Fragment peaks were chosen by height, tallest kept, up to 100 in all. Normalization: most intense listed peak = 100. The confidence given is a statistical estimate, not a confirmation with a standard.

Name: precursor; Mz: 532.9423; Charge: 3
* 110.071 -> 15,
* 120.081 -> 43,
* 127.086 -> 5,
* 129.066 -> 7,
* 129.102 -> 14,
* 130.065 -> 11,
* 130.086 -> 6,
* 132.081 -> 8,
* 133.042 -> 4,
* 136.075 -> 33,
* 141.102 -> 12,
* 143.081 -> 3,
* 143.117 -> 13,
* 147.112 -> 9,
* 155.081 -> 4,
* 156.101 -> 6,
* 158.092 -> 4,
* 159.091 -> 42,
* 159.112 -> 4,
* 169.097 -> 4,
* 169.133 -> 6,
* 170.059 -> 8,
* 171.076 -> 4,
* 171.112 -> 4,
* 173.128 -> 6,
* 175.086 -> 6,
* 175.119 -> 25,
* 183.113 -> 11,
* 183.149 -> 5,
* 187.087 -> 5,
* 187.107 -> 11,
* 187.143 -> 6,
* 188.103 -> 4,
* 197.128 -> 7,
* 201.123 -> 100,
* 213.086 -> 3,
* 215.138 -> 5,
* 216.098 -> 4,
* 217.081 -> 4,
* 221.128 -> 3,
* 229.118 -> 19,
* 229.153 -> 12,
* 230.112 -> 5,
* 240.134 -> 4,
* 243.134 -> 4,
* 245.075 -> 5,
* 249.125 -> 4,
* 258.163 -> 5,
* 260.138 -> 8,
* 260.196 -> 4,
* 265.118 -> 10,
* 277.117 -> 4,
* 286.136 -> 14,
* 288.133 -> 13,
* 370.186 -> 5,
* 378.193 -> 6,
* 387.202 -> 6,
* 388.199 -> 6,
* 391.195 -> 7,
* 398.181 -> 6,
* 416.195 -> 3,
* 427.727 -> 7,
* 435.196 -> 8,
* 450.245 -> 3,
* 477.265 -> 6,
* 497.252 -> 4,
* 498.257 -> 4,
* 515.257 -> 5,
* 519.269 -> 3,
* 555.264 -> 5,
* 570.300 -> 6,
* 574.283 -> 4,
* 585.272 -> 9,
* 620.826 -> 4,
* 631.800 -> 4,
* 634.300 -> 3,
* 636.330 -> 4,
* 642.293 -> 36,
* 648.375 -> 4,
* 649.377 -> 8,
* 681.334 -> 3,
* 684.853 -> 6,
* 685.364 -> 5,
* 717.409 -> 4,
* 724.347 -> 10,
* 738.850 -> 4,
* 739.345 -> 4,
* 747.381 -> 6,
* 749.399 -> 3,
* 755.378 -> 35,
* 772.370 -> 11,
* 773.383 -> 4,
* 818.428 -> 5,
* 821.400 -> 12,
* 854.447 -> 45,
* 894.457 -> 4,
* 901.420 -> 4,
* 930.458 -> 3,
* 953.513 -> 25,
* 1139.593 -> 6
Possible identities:
  DLGATWVVLGH[Carbamidomethyl]SER (highly likely)
Elemental formula: C70H109N21O22
Theoretical neutral mass: 1595.8056 Da
Precursor error: -0.3 ppm
Share of listed intensity explained: 50%
Cleavages seen: 11 of 13
Source protein: Triosephosphate isomerase (Tpi1, P17751)
Organism: Mus musculus
Stretches of unproven order: D1-L2, S12-E13
Ion assignments: 110.071 [H immonium] | 129.066 [internal-GA] | 143.117 [internal-LG-CO] | 158.092 [y1-NH3] | 159.091 [W immonium] | 171.112 [internal-LG] | 175.119 [y1] | 201.123 [a2] | 217.081 [internal-SE] | 229.118 [b2] | 230.112 [internal-GAT] | 260.138 [internal-TW-CO] | 286.136 [b3] | 288.133 [internal-TW] | 378.193 [y6++] | 387.202 [internal-TWV] | 391.195 [y3] | 416.195 [internal-GATW] | 427.727 [y7++] | 477.265 [y8++] | 570.300 [y9++] | 585.272 [y4] | 620.826 [y10++] | 642.293 [y5] | 684.853 [y12++] | 755.378 [y6] | 854.447 [y7] | 953.513 [y8] | 1139.593 [y9]

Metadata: Material from Mus musculus was analysed. Digested with trypsin. The peptide ions were fragmented by HCD; the mass spectrometer was Q Exactive Plus.